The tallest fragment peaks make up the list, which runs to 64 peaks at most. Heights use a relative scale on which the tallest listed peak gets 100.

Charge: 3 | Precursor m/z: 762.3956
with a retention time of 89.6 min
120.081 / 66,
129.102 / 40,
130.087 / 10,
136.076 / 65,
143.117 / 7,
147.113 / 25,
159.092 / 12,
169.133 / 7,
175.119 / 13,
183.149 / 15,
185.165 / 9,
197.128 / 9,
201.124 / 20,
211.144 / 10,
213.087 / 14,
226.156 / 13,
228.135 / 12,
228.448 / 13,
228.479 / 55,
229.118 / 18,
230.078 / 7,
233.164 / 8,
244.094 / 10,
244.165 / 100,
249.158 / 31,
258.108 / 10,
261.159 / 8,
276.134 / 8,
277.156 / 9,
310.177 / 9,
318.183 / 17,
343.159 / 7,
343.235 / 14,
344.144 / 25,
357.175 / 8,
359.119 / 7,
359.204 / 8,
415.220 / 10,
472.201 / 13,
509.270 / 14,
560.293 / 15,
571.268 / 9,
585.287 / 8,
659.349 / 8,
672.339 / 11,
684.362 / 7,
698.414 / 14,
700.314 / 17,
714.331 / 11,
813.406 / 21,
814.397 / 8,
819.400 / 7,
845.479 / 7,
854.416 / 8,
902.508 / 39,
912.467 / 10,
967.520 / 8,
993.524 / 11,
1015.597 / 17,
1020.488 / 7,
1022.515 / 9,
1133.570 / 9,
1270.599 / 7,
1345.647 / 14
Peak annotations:
147.113	y1
244.165	y2
343.235	y3
698.414	y6
845.479	y7
902.508	y8
1015.597	y9
229.118	b2
344.144	b3
571.268	b5
700.314	b6
813.406	b7
912.467	b8
129.102	y1-H2O
130.087	y1-NH3
226.156	y2-H2O
201.124	a2
169.133	int. VP-CO
197.128	int. VP
228.135	int. VQ
230.078	int. DN
244.094	int. NE
258.108	int. QE
276.134	int. FQ
318.183	int. LGF
343.159	int. DVQ
357.175	int. VQE
359.119	int. DNE
472.201	int. EDVQ
120.081	immonium F
Proposed peptide: VEDVQELVDNELGFQQVVPK - 0.99
Elemental formula: C101H161N25O35 | Calculated mass: 2284.1587 Da | Error: +2.7 ppm | Share of listed intensity explained: 56% | Bond coverage: 13 of 19 | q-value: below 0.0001 | Source protein: N-acetyltransferase ESCO2 (ESCO2, Q56NI9)

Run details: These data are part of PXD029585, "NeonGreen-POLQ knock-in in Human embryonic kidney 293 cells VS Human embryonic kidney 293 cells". The specimen is from Homo sapiens. Peptides were generated by digestion with trypsin. The instrument in this experiment was Orbitrap Exploris 480; ions were fragmented by HCD.